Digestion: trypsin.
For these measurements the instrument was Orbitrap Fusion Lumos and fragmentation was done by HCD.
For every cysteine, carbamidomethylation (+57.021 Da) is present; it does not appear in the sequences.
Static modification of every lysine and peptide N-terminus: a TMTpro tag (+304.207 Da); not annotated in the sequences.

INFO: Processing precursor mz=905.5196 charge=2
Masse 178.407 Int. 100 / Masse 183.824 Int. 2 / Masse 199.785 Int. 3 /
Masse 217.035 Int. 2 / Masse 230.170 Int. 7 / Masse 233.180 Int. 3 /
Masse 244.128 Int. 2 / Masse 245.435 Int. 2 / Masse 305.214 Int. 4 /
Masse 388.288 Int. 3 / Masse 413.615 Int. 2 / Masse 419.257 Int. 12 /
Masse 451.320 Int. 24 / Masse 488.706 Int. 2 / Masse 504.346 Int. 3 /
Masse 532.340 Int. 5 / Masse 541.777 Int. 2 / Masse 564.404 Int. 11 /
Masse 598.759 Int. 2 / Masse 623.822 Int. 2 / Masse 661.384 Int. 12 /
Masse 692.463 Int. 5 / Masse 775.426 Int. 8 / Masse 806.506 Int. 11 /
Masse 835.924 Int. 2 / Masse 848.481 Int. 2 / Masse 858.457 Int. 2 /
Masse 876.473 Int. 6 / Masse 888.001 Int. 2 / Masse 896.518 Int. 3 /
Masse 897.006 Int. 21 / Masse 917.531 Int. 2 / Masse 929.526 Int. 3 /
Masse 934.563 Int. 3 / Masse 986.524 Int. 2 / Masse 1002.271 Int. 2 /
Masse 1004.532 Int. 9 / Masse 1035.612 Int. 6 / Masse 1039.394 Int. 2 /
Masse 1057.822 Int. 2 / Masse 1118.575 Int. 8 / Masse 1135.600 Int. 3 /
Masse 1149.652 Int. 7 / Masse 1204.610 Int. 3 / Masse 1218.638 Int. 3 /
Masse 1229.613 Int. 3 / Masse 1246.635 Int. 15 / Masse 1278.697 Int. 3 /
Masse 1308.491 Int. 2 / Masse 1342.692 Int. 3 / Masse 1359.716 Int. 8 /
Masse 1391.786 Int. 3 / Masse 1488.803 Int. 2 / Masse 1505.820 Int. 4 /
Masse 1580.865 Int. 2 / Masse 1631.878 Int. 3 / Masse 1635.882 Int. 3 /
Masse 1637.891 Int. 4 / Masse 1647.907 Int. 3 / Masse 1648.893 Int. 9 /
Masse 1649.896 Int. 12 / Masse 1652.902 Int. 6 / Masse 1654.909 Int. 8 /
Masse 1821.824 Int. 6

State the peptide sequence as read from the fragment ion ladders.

The 2+ precursor at m/z 905.5196 corresponds to a neutral mass of 1809.025 Da.

y series (read from the C-terminus; start 19.018, water plus a proton):
y1 451.320: +432.302 = K(+304.21)
y2 564.404: +113.084 = L/I
y3 692.463: +128.059 = Q
y4 806.506: +114.043 = N
y5 934.563: +128.057 = Q
y6 1035.612: +101.049 = T
y7 1149.652: +114.040 = N
y8 1278.697: +129.045 = E
y9 1391.786: +113.089 = L/I
Last y -> MH+ (whole peptide): 418.25 = N with the terminal +304.21

b ions: N-terminus first, starting mass one proton (1.007):
b1 419.257: +418.250 = N with the terminal +304.21
b2 532.340: +113.083 = L/I
b3 661.384: +129.044 = E
b4 775.426: +114.042 = N
b5 876.473: +101.047 = T
b6 1004.532: +128.059 = Q
b7 1118.575: +114.043 = N
b8 1246.635: +128.060 = Q
b9 1359.716: +113.081 = L/I
Interval from the last b ion to the full peptide (MH+ less H2O): 432.31 = K(+304.21)

This spectrum was matched to NLENTQNQIK, which has a computed mass of 1809.024 Da. The steps do not tell L from I, so the letters chosen there are not shown by the ladders.

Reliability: secure
Fragment assignments: [(305.214, "whole tag"), (419.257, "b1"), (451.320, "y1"), (504.346, "a2"), (532.340, "b2"), (564.404, "y2"), (661.384, "b3"), (692.463, "y3"), (775.426, "b4"), (806.506, "y4"), (848.481, "a5"), (858.457, "b5-H2O"), (876.473, "b5"), (896.518, "precursor-H2O(2+)"), (897.006, "precursor-NH3(2+)"), (917.531, "y5-NH3"), (934.563, "y5"), (986.524, "b6-H2O"), (1004.532, "b6"), (1035.612, "y6"), (1118.575, "b7"), (1149.652, "y7"), (1218.638, "a8"), (1229.613, "b8-NH3"), (1246.635, "b8"), (1278.697, "y8"), (1342.692, "b9-NH3"), (1359.716, "b9"), (1391.786, "y9")]